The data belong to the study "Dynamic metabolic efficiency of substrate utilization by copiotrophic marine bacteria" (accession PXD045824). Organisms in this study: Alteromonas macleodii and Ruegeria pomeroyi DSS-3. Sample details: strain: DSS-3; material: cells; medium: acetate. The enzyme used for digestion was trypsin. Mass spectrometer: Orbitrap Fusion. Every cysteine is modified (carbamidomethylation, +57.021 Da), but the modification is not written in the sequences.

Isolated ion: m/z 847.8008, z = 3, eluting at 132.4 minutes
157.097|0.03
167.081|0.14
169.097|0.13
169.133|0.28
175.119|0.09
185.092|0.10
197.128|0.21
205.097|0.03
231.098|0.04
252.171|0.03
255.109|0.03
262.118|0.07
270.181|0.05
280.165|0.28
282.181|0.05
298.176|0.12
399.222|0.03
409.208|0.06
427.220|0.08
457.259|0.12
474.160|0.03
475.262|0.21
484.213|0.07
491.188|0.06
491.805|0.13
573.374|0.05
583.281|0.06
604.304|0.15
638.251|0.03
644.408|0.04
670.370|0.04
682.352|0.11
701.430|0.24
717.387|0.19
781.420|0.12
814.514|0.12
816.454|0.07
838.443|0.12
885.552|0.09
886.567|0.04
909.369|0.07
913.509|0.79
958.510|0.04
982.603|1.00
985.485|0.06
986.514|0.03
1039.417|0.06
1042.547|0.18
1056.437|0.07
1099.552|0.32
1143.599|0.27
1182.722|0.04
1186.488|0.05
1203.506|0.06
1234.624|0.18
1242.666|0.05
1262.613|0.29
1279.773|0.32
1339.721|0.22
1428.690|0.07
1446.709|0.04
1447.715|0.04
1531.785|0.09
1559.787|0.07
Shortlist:
1. DRPDVVVGFGGYPSIPALGAATLLR (prob. 99%)
Formula: C116H185N31O33
Protein: UDP-N-acetylglucosamine--N-acetylmuramyl-(pentapeptide) pyrophosphoryl-undecaprenol N-acetylglucosamine transferase (murG, Q5LU63)
Location: 92-116
Species: Ruegeria pomeroyi
Precursor neutral mass: 2540.381 Da
Fragment assignments: 157.097 int VG, 167.081 int PS-H2O, 169.097 int PA, 175.119 y1, 185.092 int PS, 205.097 int GF, 255.109 b2-NH3, 262.118 int GFG, 280.165 int PSI-H2O, 282.181 int IPA, 298.176 int PSI, 484.213 b4, 491.805 y10^2, 573.374 y5, 583.281 b5, 644.408 y6, 682.352 b6, 701.430 y7, 781.420 b7, 814.514 y8, 838.443 b8, 885.552 y9, 982.603 y10, 1099.552 b11, 1182.722 y12, 1234.624 a12, 1262.613 b12, 1279.773 y13, 1428.690 b14-H2O, 1446.709 b14, 1447.715 b14 13C, 1531.785 a15, 1559.787 b15